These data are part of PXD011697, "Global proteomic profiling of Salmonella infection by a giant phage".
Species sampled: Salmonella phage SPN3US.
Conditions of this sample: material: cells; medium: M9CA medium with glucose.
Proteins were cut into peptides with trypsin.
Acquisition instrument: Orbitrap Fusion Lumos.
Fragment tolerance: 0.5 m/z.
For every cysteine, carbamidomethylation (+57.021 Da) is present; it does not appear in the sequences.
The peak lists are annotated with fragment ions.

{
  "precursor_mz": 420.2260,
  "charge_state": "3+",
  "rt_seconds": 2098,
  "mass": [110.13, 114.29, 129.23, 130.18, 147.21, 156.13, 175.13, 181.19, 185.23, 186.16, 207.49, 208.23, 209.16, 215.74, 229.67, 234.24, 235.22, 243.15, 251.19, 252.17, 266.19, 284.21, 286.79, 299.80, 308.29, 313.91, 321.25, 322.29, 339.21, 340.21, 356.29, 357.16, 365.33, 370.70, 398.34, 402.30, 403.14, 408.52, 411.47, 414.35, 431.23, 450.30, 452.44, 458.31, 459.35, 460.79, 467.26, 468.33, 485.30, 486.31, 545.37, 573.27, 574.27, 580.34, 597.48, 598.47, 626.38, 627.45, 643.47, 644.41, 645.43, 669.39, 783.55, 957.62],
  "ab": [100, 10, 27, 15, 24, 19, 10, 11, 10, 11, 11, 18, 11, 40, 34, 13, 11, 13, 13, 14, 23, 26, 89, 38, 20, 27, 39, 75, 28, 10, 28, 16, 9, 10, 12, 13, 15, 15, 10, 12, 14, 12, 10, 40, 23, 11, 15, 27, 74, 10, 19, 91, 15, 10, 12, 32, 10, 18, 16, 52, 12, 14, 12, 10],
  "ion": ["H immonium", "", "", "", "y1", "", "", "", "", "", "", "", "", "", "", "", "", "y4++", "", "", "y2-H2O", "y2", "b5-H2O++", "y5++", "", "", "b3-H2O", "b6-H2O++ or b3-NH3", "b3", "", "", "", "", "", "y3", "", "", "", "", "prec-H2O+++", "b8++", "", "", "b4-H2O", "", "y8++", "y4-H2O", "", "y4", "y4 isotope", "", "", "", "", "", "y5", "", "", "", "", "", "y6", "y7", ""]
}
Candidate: QPLHNALSNHK
Match probability: 99%
Elemental formula: C54H87N19O16 | Calculated mass: 1257.6578 Da | Intensity explained: 47% | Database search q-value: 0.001 | Organism: Salmonella phage | Order taken from the database: Q1-L3